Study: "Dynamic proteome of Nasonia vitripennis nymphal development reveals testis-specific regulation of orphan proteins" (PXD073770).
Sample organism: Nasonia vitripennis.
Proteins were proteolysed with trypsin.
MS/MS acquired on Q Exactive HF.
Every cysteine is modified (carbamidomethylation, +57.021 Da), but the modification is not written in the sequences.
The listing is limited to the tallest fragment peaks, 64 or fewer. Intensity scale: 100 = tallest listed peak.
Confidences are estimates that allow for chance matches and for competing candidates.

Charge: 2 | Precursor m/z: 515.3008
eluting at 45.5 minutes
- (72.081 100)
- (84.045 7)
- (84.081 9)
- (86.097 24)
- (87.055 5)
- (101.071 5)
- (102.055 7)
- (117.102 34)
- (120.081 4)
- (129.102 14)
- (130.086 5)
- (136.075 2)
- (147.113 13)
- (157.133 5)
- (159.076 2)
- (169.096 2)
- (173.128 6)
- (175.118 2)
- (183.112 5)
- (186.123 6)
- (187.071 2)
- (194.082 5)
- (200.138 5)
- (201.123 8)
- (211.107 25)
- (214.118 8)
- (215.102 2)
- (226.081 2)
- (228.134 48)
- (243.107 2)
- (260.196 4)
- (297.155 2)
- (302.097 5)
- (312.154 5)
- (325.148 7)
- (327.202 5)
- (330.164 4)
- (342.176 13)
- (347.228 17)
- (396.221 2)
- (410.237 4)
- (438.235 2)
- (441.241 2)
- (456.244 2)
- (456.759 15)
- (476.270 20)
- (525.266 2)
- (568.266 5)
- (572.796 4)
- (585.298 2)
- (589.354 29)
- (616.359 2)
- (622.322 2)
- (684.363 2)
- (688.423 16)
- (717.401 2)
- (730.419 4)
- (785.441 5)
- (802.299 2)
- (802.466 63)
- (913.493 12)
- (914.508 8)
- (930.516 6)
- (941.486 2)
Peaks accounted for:
mz,ion
147.113,y1
260.196,y2
347.228,y3
476.270,y4
589.354,y5
688.423,y6
802.466,y7
930.516,y8
228.134,b2
342.176,b3
441.241,b4
129.102,y1-H2O
130.086,y1-NH3
785.441,y7-NH3
913.493,y8-NH3
456.759,y8-H2O++
211.107,b2-NH3
325.148,b3-NH3
200.138,a2
173.128,int SL-CO
183.112,int SL-H2O
186.123,int NV-CO
201.123,int SL
214.118,int NV
243.107,int QN
312.154,int IES-H2O
327.202,int NVI
330.164,int IES
456.244,int NVIE
72.081,imm V
84.045,imm E-H2O
84.081,imm K-NH3
86.097,imm L/I
87.055,imm N
101.071,imm Q
102.055,imm E
Putative IDs:
  VQNVIESLK (confidence 99%)
Mods: none
Elemental formula: C45H80N12O15
Theoretical neutral mass: 1028.5866 Da
Precursor mass error: +0.4 ppm
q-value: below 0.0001
Organism: Nasonia vitripennis
Neutral mass: 1028.587 Da
Order not shown by the fragments: none